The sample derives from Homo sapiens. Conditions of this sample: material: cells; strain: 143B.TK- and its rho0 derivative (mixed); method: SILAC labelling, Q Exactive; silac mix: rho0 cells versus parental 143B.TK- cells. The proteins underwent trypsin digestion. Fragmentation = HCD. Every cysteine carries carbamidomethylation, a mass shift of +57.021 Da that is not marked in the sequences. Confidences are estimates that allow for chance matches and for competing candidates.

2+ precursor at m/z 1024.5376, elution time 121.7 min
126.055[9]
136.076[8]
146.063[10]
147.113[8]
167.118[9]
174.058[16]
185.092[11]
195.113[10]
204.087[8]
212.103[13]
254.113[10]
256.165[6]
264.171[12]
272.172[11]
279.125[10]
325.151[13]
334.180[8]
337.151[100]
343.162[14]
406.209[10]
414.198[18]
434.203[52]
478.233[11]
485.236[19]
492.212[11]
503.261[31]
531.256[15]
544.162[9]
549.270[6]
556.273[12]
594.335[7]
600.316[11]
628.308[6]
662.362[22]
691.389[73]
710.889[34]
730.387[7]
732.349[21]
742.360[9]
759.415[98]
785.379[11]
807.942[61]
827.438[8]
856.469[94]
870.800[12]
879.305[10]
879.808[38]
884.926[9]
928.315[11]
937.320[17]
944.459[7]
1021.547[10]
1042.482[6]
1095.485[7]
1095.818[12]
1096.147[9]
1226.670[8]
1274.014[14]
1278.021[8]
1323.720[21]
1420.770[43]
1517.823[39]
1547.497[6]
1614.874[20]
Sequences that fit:
1. [-17.0265]-QPQPPPPPPPAAAQPPPGAPR: 90%
Formula: C95H142N26O25; Calculated mass: 2047.0639 Da; Precursor error: -1.6 ppm; Backbone bonds with an ion: 9 of 20; Protein: Striatin-interacting protein 1 (STRIP1, Q5VSL9); Position in protein: 17-37; Protein's organism: Homo sapiens; Observed mass: 2047.061 Da; Order not shown by the fragments: Q1-Q3, P9-Q14, P16-A19, P20-R21
Ions assigned: [(167.12, "int. PP-CO"), (195.11, "int. PP"), (272.17, "y2"), (337.15, "b3"), (406.21, "a4"), (434.20, "b4"), (503.26, "a5"), (531.26, "b5"), (594.34, "y6"), (600.32, "a6"), (628.31, "b6"), (662.36, "y14++"), (691.39, "y7"), (710.89, "y15++"), (759.42, "y16++"), (807.94, "y17++"), (856.47, "y18++"), (1226.67, "y13"), (1323.72, "y14"), (1420.77, "y15"), (1517.82, "y16"), (1614.87, "y17")]